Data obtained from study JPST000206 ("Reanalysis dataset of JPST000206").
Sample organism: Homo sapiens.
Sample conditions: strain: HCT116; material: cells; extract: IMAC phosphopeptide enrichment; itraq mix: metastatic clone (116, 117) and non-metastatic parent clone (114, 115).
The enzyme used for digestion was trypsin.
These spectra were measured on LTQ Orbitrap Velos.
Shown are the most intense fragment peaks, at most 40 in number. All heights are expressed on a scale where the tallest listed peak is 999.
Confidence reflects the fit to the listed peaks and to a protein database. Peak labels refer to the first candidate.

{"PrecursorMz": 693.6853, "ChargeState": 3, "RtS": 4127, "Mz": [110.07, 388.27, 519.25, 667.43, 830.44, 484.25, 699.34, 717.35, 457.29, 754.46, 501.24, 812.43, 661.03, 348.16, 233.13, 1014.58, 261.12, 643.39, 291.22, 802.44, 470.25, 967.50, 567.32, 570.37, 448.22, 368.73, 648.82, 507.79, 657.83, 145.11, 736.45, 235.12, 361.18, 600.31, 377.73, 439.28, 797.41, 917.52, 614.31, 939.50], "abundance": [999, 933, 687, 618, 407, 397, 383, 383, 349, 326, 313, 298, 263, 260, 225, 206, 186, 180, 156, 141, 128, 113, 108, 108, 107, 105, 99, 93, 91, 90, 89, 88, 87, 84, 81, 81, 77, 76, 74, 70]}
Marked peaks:
291.22 → y1 +K(itraq4)
388.27 → y2 +P
361.18 → b2 +(itraq4)-SE
448.22 → b3 +S
519.25 → b4 +A
717.35 → b6 +PT
830.44 → b7 +L
967.50 → b8 +H
484.25 → b8++
614.31 → b10++ +PY
657.83 → b11++ +S
457.29 → y3-H3PO4
570.37 → y4-H3PO4
667.43 → y5-H3PO4
754.46 → y6-H3PO4
377.73 → y6-H3PO4++
917.52 → y7-H3PO4
1014.58 → y8-H3PO4
507.79 → y8-H3PO4++
501.24 → b4-H2O
699.34 → b6-H2O
812.43 → b7-H2O
648.82 → b11-H2O++
797.41 → b14-H3PO4++
802.44 → a7
939.50 → a8
661.03 → precursor-H3PO4+++
233.13 → int(PY-CO)
235.12 → int(HP)
261.12 → int(PY)
348.16 → int(PYS)
110.07 → Imm-H
145.11 → cleaved tag
Matches: {"(itraq4)-SESAPTLHPYSPLS(ph)PK(itraq4)": "confident, 99%"}
Intensity explained: 92%
Protein match: RelA-associated inhibitor (PPP1R13L, Q8WUF5)
Species: Homo sapiens
Measured neutral mass: 2078.034 Da
Order taken from the database: S1-E2, P5-T6, P9-Y10, P12-S14